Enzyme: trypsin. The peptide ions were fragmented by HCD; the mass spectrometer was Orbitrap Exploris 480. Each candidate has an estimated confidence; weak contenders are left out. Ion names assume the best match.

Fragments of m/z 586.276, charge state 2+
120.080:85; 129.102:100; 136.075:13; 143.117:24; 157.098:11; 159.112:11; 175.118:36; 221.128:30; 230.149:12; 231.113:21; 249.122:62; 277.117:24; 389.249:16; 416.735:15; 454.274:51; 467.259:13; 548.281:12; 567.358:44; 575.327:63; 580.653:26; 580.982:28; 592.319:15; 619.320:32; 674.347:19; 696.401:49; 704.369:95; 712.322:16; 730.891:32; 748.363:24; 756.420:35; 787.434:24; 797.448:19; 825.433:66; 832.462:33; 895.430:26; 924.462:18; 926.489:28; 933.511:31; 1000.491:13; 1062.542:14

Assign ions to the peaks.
[(548.281, "y4"), (619.320, "y5"), (748.363, "y6"), (895.430, "y7"), (277.117, "b2"), (129.102, "y1-H2O"), (249.122, "a2"), (120.080, "immonium F")]

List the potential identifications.
1. EFFEAC(+57.02)LQK (prob. 99%)

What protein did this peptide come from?
Tripeptidyl-peptidase 2 (tpp-2, Q09541), residues 1101 to 1109.

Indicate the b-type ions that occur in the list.
b2.